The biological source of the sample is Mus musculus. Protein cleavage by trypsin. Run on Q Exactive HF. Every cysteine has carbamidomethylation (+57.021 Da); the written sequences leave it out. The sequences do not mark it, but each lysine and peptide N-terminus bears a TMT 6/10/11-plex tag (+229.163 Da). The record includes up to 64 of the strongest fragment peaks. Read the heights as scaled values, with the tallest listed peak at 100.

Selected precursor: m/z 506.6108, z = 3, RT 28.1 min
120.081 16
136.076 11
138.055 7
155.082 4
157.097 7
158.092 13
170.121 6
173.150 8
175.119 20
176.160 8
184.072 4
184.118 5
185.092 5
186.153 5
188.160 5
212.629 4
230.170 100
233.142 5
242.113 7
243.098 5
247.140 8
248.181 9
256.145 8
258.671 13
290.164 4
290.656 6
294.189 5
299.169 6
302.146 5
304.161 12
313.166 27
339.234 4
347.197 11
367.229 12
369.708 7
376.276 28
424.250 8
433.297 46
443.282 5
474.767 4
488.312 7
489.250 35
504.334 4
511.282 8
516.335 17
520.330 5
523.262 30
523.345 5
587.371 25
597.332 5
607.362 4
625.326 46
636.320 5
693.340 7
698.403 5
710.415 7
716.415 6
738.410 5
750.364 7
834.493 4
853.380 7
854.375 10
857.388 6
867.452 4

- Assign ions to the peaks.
  376.28 y_1 +K
433.30 y_2 +G
367.23 b_1 +H
184.12 b_1++
424.25 b_2 +G
212.63 b_2++
511.28 b_3 +S
256.15 b_3++
625.33 b_4 +N
313.17 b_4++
738.41 b_5 +L
369.71 b_5++
867.45 b_6 +E
516.34 y_3-CH4SO
587.37 y_4-CH4SO
716.42 y_5-CH4SO
247.14 b_3-H2O++
304.16 b_4-H2O++
339.23 a_1
597.33 a_4
710.42 a_5
230.17 cleaved tag

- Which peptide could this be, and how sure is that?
  HGSNLEAM(+15.99)GK
Confidence in the match: 98%

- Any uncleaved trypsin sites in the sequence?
  Count: 0.

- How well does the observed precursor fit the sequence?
  A theoretical m/z of 506.6097 puts the error at +2.1 ppm.

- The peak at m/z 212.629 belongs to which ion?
  m/z 212.629 is identified as b_2++, representing the first 2 residues (HG), charge 2+.

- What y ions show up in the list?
  y1 and y2.